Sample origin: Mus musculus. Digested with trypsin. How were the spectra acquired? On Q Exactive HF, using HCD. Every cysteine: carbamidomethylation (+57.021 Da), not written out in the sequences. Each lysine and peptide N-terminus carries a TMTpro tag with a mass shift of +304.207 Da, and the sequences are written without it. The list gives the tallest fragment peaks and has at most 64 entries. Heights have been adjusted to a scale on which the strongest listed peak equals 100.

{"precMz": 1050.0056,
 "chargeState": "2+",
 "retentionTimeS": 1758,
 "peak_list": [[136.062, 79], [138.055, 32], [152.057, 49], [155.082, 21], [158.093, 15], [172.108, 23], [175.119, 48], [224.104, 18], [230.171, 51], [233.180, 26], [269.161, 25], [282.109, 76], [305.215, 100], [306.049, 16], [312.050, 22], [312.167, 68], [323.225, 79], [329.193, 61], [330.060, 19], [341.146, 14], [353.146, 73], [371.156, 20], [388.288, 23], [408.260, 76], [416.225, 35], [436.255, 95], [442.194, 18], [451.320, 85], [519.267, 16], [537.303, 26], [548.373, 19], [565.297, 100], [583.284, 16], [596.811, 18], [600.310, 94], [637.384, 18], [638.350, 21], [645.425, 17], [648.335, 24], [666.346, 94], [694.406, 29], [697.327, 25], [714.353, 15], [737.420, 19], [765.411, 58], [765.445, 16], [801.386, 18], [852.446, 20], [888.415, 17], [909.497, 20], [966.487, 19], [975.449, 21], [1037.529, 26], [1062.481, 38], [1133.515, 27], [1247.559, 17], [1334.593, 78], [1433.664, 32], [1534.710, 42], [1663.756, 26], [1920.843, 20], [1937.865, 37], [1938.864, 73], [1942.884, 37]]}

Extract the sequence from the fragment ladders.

The neutral mass is 2097.997 Da for the 2+ precursor at m/z 1050.0056.

Reading the y ions from the C-terminus, with water plus a proton (19.018) as the start:
y1 175.119: +156.101 = R
y3 329.193: +154.074 = a mass that would fit G + P
y4 416.225: +87.032 = S
y6 600.310: +184.085 = a mass that would fit P + S
y7 714.353: +114.043 = N
y8 801.386: +87.033 = S
y9 888.415: +87.029 = S
y10 975.449: +87.034 = S
y11 1062.481: +87.032 = S
y12 1133.515: +71.034 = A
y13 1247.559: +114.044 = N
y14 1334.593: +87.034 = S
y15 1433.664: +99.071 = V
y16 1534.710: +101.046 = T
y17 1663.756: +129.046 = E
How far from the last y ion to MH+? 435.25 = M with the terminal +304.21

The b ladder begins at 1.007 (a proton) and is read from the N-terminus:
b1 436.255: +435.248 = M with the terminal +304.21
b2 565.297: +129.042 = E
b3 666.346: +101.049 = T
b4 765.411: +99.065 = V
b5 852.446: +87.035 = S
b6 966.487: +114.041 = N
b7 1037.529: +71.042 = A

These steps get as far as METVSNASSSSN<184.085>S<154.074>R, leaving the gaps open.

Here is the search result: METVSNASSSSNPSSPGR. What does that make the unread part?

184.085 Da is PS, whose residues add up to 184.085.
154.074 Da is PG, whose residues add up to 154.074.
Whole peptide: calculated 2097.992 Da, measured 2097.997.

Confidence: almost certain
Fragment annotation:
155.082 int PG
158.093 y1-NH3
175.119 y1
305.215 cleaved tag
312.167 y3-NH3
329.193 y3
408.260 a1
416.225 y4
436.255 b1
537.303 a2
565.297 b2
583.284 y6-NH3
600.310 y6
638.350 a3
648.335 b3-H2O
666.346 b3
697.327 y7-NH3
714.353 y7
737.420 a4
765.411 b4
801.386 y8
852.446 b5
888.415 y9
966.487 b6
975.449 y10
1037.529 b7
1062.481 y11
1133.515 y12
1247.559 y13
1334.593 y14
1433.664 y15
1534.710 y16
1663.756 y17